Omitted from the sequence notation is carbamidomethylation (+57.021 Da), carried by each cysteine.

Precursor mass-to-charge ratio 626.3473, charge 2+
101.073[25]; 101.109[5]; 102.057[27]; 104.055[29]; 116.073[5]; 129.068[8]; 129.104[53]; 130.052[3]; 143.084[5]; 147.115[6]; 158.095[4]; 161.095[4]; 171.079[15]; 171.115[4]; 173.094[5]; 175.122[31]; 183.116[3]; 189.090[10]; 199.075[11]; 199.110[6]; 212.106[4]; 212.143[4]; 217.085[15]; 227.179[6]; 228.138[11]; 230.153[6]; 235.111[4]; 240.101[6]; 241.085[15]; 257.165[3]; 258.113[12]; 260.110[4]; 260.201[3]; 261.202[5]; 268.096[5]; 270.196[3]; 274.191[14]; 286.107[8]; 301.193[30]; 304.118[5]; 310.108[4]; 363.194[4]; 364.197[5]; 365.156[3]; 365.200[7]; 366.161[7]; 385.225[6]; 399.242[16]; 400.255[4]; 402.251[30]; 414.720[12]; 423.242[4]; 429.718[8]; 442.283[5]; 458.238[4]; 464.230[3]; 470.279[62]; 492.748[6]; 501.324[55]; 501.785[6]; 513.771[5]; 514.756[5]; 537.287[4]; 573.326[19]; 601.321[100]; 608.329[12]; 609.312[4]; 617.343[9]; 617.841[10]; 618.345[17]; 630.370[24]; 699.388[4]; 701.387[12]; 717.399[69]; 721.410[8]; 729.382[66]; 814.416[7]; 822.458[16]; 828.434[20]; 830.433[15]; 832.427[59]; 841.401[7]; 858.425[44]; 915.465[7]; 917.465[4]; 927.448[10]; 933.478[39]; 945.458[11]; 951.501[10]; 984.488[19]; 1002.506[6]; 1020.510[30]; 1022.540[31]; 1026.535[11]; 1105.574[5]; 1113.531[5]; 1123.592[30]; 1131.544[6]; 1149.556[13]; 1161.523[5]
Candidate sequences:
1. KTAETLANFTR (probable)
Molecular formula: C54H90N16O18
Monoisotopic mass: 1250.6619 Da
Mass error: +14.5 ppm
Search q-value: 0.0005
Precursor neutral mass: 1250.680 Da
Peak annotations: 101.109 (a1), 102.057 (imm. E), 158.095 (y1-NH3), 175.122 (y1), 212.143 (b2-H2O), 230.153 (b2), 301.193 (b3), 423.242 (y3), 537.287 (y4), 608.329 (y5), 617.343 (parent-H2O++), 617.841 (parent-H2O++ M+1), 721.410 (y6), 822.458 (y7), 951.501 (y8), 1022.540 (y9), 1105.574 (y10-H2O), 1123.592 (y10)
Apparently also in the isolation window: RLEAMQESTDSEVQVR/3 at m/z 626.65, with 270.196 (b2), 274.191 (y2), 399.242 (b3), 402.251 (y3), 470.279 (b4), 501.324 (y4), 601.321 (b5), 630.370 (y5), 717.399 (y6), 729.382 (b6), 832.427 (y7), 858.425 (b7), 933.478 (y8), 945.458 (b8), 1020.510 (y9), 1149.556 (y10)

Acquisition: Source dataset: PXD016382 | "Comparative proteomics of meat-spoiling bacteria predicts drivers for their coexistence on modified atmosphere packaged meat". The sample: material: bacterial cells; medium: meat simulation medium; time: exponential growth phase. Cleavage enzyme: trypsin. Spectra were acquired by HCD fragmentation; the instrument was Q Exactive HF-X.